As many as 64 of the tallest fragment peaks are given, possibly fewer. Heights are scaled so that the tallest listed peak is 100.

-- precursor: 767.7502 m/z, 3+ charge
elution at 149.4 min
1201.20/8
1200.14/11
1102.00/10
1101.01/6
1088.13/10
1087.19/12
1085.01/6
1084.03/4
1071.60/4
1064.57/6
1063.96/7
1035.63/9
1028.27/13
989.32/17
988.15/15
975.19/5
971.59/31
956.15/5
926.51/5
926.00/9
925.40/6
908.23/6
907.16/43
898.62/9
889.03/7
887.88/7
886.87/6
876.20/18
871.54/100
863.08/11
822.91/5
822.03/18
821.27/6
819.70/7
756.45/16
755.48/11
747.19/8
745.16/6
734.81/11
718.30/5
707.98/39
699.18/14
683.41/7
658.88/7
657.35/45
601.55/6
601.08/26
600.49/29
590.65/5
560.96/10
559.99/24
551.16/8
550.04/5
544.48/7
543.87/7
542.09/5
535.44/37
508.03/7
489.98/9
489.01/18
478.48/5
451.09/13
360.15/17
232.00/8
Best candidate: (+304.21)-DLPDGATIILTNNVAEQGR (prob. 99%)
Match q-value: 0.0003
Fragment matches:
b14++: 871.54
b10++: 657.35
b15++: 907.16
b11++: 707.98
b16++: 971.59
b9++: 600.49
y5: 559.99
b13++: 822.03
y4: 489.01
y3: 360.15
y9: 988.15
b8: 1087.19
y5 iso1: 560.96
b8 iso1: 1088.13
b17++: 1035.63
y2: 232.00
y10++: 551.16
b18++: 1063.96
b4: 745.16

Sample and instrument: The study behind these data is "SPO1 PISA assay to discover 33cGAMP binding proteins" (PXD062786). Species sampled: Bacillus phage SPO1. The sample: material: phage-infected cell lysate; extract: soluble protein after heat treatment (PISA); multiplexed conditions: buffer control, 3′3′-cGAMP 200 µM, 3′3′-cGG 200 µM; heat gradient 48–58 °C. Digestion of the proteins employed trypsin. For these measurements the instrument was Orbitrap Eclipse and fragmentation was done by CID. The fragment scans are low resolution (about ±0.5 m/z).